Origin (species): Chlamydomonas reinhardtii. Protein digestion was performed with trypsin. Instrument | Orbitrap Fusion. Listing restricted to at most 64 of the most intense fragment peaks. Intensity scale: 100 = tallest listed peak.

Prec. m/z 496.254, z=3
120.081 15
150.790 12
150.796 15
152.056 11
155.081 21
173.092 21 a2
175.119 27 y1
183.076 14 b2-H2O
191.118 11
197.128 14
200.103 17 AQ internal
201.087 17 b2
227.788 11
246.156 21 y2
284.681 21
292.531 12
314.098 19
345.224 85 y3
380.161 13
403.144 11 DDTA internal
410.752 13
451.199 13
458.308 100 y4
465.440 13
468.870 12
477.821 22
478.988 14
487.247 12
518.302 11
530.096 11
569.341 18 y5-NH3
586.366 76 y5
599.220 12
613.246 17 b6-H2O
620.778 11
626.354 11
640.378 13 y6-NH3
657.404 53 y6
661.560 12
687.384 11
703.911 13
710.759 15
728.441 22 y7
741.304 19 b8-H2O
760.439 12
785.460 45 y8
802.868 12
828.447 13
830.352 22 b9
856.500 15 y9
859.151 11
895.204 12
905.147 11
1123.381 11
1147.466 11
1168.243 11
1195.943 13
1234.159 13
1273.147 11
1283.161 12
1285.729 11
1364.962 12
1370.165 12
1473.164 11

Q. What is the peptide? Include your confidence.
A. EAVDDTAGAAQIVAR
Certainty: 99%

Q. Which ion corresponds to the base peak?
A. The identity of the m/z 458.308 peak is y4: the last 4 residues (IVAR), charge 1+.

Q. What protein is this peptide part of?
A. Uncharacterized protein (CHLRE_06g261800v5, A0A2K3DMS7), residues 186 to 200.

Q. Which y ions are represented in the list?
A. y1, y2, y3, y4, y5, y6, y7, y8 and y9.